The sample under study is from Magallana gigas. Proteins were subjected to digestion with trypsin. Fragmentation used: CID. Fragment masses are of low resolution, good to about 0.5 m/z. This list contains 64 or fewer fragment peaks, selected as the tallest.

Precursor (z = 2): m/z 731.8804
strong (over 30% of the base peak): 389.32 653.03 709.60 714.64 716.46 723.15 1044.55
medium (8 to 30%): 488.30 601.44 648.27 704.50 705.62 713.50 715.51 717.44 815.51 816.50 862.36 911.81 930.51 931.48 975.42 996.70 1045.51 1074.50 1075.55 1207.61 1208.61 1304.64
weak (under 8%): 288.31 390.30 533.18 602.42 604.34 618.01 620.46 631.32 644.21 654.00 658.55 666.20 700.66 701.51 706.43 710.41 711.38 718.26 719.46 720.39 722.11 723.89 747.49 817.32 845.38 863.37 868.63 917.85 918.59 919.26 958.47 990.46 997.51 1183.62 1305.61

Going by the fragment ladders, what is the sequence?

The precursor ion at m/z 731.8804 carries charge 2+, so its neutral mass is 1461.746 Da.

From the C-terminus, the y series, with water plus one proton (19.018) as its origin:
y2 288.31: +269.29 = a gap (could be L/I + R, in either order)
y3 389.32: +101.01 = T
y4 488.30: +98.98 = V
y5 601.44: +113.14 = L/I
y6 716.46: +115.02 = D
y7 815.51: +99.05 = V
y8 930.51: +115.00 = D
y9 1044.55: +114.04 = N
y10 1207.61: +163.06 = Y
y11 1304.64: +97.03 = P
Step from the final y ion to the whole peptide (MH+): 158.11 = T with the terminal +57.02

b series read N-terminus first; origin at a proton (1.007):
b 533.18: +532.17 = a stretch that the mass alone does not identify
b 648.27: +115.09 = D
b 862.36: +214.09 = a gap (could be D + V, or L/I + T, in either order)
b 975.42: +113.06 = L/I
b 1074.50: +99.08 = V
Gap from the last b ion to MH+ - H2O: 370.24 = a stretch that the mass alone does not identify

These singly charged ions give only part of the sequence: [Carbamidomethyl]-TPYNDVDLVT<gap 269.29>. L = Leu or Ile.

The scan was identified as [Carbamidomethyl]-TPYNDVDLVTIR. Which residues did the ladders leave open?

269.29 Da is IR, whose residues add up to 269.185.
The whole peptide comes to 1461.746 Da, against 1461.746 measured.

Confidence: highly likely
Fragment matches:
653.03  y11²⁺
723.15  precursor-H2O²⁺
716.46  y6
389.32  y3
1044.55  y9
930.51  y8
1207.61  y10
601.44  y5
815.51  y7
648.27  b5
862.36  b7
488.30  y4
1208.61  y10+i
1045.51  y9+i
717.44  y6+i
975.42  b8
1074.50  b9
931.48  y8+i
1304.64  y11
1075.55  b9+i
816.50  y7+i
602.42  y5+i
863.37  b7+i
533.18  b4
631.32  b5-NH3
1305.61  y11+i
845.38  b7-NH3
958.47  b8-NH3
604.34  y10²⁺
288.31  y2
390.30  y3+i